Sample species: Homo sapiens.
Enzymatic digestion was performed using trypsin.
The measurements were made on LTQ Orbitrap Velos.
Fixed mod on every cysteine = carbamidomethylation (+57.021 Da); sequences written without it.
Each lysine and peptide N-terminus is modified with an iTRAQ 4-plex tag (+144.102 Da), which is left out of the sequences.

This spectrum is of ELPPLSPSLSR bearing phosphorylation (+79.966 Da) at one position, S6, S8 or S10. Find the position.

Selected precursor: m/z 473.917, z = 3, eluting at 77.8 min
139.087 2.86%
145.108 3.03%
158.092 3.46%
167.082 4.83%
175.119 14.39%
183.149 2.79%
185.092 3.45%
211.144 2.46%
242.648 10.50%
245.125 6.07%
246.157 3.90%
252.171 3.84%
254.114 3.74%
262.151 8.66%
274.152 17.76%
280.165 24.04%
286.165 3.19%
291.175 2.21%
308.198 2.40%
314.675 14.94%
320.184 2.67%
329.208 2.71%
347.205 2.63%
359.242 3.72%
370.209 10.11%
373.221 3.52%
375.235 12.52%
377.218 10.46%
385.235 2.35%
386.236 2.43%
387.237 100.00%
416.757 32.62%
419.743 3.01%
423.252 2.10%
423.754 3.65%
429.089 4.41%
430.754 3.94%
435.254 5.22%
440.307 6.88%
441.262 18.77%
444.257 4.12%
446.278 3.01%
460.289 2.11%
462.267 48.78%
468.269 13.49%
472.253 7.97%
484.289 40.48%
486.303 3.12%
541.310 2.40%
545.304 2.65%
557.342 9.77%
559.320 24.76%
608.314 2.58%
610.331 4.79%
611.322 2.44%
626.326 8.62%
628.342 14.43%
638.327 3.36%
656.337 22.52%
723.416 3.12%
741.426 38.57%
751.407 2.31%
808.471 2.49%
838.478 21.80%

S6 carries the modification: ELPPLS[Phospho]PSLSR. There is a fit between y(5)++ at 280.165, y(4) at 462.267 and y(5) at 559.320 and S6, and none between y(5)++ at 280.165, y(4) at 462.267 and y(5) at 559.320 and S8. ion(s): y(5)++ at 280.165, y(4) at 462.267 and y(5) at 559.320 | fits: S6 | does not fit: S10.

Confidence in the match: confident, 99%
Matched peaks:
- 145.108: whole tag
- 158.092: y(1)-NH3
- 167.082: PS-H2O internal
- 175.119: y(1)
- 183.149: LP-CO internal
- 185.092: PS internal
- 211.144: LP internal
- 245.125: y(2)-NH3
- 246.157: a(1)
- 262.151: y(2)
- 274.152: b(1)
- 280.165: y(5)++
- 308.198: LPP internal
- 314.675: y(6)-H3PO4++
- 359.242: a(2)
- 375.235: y(3)
- 387.237: b(2)
- 419.743: y(8)-H3PO4++
- 441.262: p-H3PO4+++
- 444.257: y(4)-H2O
- 462.267: y(4)
- 468.269: y(9)-H3PO4++
- 484.289: b(3)
- 541.310: y(5)-H2O
- 559.320: y(5)
- 628.342: y(6)-H3PO4
- 741.426: y(7)-H3PO4
- 838.478: y(8)-H3PO4